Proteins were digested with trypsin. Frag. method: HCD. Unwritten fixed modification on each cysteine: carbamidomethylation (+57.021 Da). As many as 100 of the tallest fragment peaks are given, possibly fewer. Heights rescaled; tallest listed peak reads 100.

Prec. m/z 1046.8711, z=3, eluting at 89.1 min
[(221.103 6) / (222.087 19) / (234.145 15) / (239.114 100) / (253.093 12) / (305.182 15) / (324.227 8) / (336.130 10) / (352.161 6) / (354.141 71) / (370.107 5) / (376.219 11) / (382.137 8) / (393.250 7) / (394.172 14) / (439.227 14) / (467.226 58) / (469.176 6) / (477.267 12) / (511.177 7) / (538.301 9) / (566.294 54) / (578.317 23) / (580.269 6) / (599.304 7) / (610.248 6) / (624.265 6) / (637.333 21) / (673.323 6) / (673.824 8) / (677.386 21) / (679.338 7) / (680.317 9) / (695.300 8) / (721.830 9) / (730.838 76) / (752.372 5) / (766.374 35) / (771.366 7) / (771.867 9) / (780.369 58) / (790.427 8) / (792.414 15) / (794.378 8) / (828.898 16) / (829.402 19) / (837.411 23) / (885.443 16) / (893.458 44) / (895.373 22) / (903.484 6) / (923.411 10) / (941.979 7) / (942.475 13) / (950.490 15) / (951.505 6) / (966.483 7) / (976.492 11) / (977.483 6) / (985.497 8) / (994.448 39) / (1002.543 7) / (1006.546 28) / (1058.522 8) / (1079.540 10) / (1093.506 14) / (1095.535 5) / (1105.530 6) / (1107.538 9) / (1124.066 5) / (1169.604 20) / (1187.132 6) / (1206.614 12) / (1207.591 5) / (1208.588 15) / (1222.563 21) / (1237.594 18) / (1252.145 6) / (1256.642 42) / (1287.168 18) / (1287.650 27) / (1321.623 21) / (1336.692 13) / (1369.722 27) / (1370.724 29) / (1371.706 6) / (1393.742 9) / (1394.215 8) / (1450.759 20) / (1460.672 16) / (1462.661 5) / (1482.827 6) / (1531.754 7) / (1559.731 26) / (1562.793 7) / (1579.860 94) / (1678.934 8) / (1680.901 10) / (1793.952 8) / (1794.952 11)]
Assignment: THDLVAEAIEEHDVPILSYLTDVTTAASK (near certain, 99%)
Mods: none
Formula: C138H220N34O49
Theoretical neutral mass: 3137.5768 Da
Precursor error: +4.7 ppm
Matched intensity: 75%
Cleavages seen: 26 of 28
Observed mass: 3137.591 Da
Fragment assignments: 239.114 b2; 1579.860 y15; 730.838 b13++; 354.141 b3; 780.369 b14++; 467.226 b4; 566.294 b5; 893.458 y9; 1256.642 y12; 766.374 b7; 1370.724 y13 iso1; 1006.546 y10; 1369.722 y13; 1559.731 b14; 837.411 b8; 578.317 y6; 637.333 b6; 677.386 y7; 1169.604 y11; 1450.759 y27++; 829.402 b15++ iso1; 1287.168 y24++; 885.443 b16++; 828.898 b15++; 1460.672 b13; 792.414 y8; 950.490 b9; 234.145 y2; 305.182 y3; 1208.588 b11; 439.227 a4; 1336.692 y25++; 942.475 b17++ iso1; 477.267 y5; 253.093 int(HD); 976.492 b18-H2O++; 376.219 y4; 1794.952 y17 iso1; 336.130 b3-H2O; 1079.540 b10; 771.867 b14-H2O++ iso1; 721.830 b13-H2O++; 538.301 a5; 1678.934 y16; 324.227 int(PIL); 985.497 b18++; 790.427 y15++; 673.824 b12++ iso1; 1793.952 y17; 382.137 int(EHD); 771.366 b14-H2O++; 941.979 b17++; 511.177 int(EEHD); 673.323 b12++; 352.161 int(HDV); 221.103 b2-H2O; 1187.132 y22++; 1482.827 y14